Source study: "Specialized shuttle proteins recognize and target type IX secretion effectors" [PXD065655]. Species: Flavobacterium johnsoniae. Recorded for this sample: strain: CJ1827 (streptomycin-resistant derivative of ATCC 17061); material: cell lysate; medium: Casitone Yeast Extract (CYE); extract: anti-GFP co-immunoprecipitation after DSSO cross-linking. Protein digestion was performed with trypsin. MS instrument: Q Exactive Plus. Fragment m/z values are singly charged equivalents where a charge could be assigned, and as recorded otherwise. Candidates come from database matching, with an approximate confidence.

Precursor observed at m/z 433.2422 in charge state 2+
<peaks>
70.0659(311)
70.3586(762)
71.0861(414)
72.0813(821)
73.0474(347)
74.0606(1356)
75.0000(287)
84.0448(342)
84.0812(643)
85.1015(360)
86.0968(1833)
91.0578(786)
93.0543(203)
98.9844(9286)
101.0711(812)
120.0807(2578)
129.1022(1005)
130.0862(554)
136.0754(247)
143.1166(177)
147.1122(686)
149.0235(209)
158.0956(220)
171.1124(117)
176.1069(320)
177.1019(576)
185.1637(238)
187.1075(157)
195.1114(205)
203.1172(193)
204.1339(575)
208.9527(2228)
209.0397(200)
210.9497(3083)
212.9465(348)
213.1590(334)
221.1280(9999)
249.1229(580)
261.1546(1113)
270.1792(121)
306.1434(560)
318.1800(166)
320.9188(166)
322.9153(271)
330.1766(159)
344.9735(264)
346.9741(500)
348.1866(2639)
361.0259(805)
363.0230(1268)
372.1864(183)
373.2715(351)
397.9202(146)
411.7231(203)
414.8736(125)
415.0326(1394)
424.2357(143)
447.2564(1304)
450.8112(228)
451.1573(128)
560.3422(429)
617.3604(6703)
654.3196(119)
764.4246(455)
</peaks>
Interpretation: TFGLVSGGK (firm)
Mods: none
Chemical formula: C39H64N10O12
Calculated monoisotopic mass: 864.4705 Da
Share of listed intensity explained: 56%
Backbone bonds with an ion: 8 of 8
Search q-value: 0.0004
Precursor neutral mass: 864.470 Da
Peak annotations:
<peaks>
70.0659(311) "?"
70.3586(762) "?"
71.0861(414) "?"
72.0813(821) "immonium V"
73.0474(347) "?"
74.0606(1356) "a1"
75.0000(287) "?"
84.0448(342) "?"
84.0812(643) "immonium K-NH3"
85.1015(360) "?"
86.0968(1833) "immonium L/I"
91.0578(786) "?"
93.0543(203) "?"
98.9844(9286) "?"
101.0711(812) "?"
120.0807(2578) "immonium F"
129.1022(1005) "y1-H2O"
130.0862(554) "y1-NH3"
136.0754(247) "?"
143.1166(177) "int. GL-CO"
147.1122(686) "y1"
149.0235(209) "?"
158.0956(220) "?"
171.1124(117) "int. GL"
176.1069(320) "?"
177.1019(576) "?"
185.1637(238) "int. LV-CO"
187.1075(157) "y2-NH3"
195.1114(205) "?"
203.1172(193) "?"
204.1339(575) "y2"
208.9527(2228) "?"
209.0397(200) "?"
210.9497(3083) "?"
212.9465(348) "?"
213.1590(334) "int. LV"
221.1280(9999) "a2"
249.1229(580) "b2"
261.1546(1113) "y3"
270.1792(121) "int. GLV"
306.1434(560) "b3"
318.1800(166) "int. FGL"
320.9188(166) "?"
322.9153(271) "?"
330.1766(159) "y4-H2O"
344.9735(264) "?"
346.9741(500) "?"
348.1866(2639) "y4"
361.0259(805) "?"
363.0230(1268) "?"
372.1864(183) "?"
373.2715(351) "?"
397.9202(146) "?"
411.7231(203) "?"
414.8736(125) "?"
415.0326(1394) "?"
424.2357(143) "precursor-H2O++"
447.2564(1304) "y5"
450.8112(228) "?"
451.1573(128) "?"
560.3422(429) "y6"
617.3604(6703) "y7"
654.3196(119) "?"
764.4246(455) "y8"
</peaks>